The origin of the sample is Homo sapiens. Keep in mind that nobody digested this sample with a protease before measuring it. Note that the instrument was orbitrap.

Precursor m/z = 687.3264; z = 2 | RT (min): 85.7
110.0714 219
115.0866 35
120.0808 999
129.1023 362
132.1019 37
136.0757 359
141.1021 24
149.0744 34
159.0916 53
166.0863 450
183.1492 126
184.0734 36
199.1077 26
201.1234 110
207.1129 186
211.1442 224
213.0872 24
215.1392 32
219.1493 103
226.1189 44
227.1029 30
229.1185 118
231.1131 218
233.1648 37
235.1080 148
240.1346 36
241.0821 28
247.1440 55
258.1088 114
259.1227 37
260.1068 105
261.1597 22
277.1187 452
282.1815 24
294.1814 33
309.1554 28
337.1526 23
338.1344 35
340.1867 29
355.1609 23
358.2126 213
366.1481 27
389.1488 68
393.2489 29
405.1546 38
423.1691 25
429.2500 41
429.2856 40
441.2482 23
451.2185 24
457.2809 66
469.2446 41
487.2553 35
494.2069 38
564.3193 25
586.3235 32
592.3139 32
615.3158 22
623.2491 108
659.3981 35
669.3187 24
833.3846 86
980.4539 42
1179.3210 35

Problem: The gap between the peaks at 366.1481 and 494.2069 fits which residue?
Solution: The peaks are 128.0588 apart, matching glutamine (Q) with residue mass 128.0586.

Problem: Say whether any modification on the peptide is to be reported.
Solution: Modifications to report: none.

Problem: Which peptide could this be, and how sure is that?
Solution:
- AYMQEPLFVEF: 99%

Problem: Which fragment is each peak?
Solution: 120.0808 -> imm F, 277.1187 -> y2-H2O, 166.0863 -> y1, 136.0757 -> imm Y, 211.1442 -> internal PL, 358.2126 -> internal PLF, 207.1129 -> a2, 235.1080 -> b2, 183.1492 -> internal PL-CO, 229.1185 -> internal VE, 258.1088 -> internal QE, 201.1234 -> internal VE-CO, 623.2491 -> b5, 260.1068 -> internal MQ, 219.1493 -> internal FV-CO, 833.3846 -> b7, 389.1488 -> internal MQE, 457.2809 -> internal PLFV, 247.1440 -> internal FV, 980.4539 -> b8, 494.2069 -> b4, 233.1648 -> internal LF-CO, 487.2553 -> internal EPLF, 586.3235 -> internal PLFVE, 227.1029 -> internal EP, 340.1867 -> internal EPL, 366.1481 -> b3, 199.1077 -> internal EP-CO, 423.1691 -> internal YMQ, 337.1526 -> internal QEP-H2O, 355.1609 -> internal QEP, 261.1597 -> internal LF

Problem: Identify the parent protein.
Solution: Zinc finger HIT domain-containing protein 3 (ZNHIT3, Q15649), residues 129 to 139.